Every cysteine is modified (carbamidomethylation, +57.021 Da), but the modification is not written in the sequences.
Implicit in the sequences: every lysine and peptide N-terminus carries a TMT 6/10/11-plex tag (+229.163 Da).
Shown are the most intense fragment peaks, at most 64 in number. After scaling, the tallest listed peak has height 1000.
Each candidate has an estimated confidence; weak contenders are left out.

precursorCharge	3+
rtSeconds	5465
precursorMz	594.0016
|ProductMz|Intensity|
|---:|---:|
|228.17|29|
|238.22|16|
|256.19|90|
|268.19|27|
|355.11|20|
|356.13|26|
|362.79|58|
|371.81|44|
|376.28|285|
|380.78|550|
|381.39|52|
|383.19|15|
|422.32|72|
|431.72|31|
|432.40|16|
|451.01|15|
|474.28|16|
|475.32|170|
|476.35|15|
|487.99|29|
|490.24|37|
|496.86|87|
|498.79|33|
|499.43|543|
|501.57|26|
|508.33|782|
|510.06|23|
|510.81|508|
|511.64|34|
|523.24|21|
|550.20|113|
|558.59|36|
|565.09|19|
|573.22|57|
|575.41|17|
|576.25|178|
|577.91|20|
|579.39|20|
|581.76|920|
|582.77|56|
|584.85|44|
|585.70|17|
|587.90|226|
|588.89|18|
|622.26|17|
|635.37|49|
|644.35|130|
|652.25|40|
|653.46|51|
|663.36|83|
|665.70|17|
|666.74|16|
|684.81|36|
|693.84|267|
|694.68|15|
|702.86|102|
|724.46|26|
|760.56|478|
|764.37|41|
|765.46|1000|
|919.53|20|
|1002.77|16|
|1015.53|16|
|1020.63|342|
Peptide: SDYGLPGTPSTVK (99%)
Calculated mass: 1778.9820 Da
Precursor error: +0.5 ppm
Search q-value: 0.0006
Residues whose order the peaks leave open: S1-G4, P6-G7
Ions assigned:
  376.28 y1
  380.78 y5++
  475.32 y2
  476.35 y2 isotope
  499.43 y8-H2O++
  508.33 y8++
  510.81 b8++
  550.20 b9-H2O++
  576.25 y3
  644.35 b11-H2O++
  652.25 b4
  653.46 b11++
  663.36 y4
  693.84 b12-H2O++
  702.86 b12++
  760.56 y5
  765.46 b5
  919.53 b7
  1020.63 b8

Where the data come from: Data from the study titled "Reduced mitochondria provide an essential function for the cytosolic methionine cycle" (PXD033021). Organism of origin: Paratrimastix pyriformis. Recorded for this sample: material: cells; tmt channels: differential centrifugation subcellular fractions (LOPIT). For digestion, trypsin was used. The instrument was Orbitrap Fusion, and the fragmentation method was CID. Expect fragment mass errors of up to 0.5 m/z.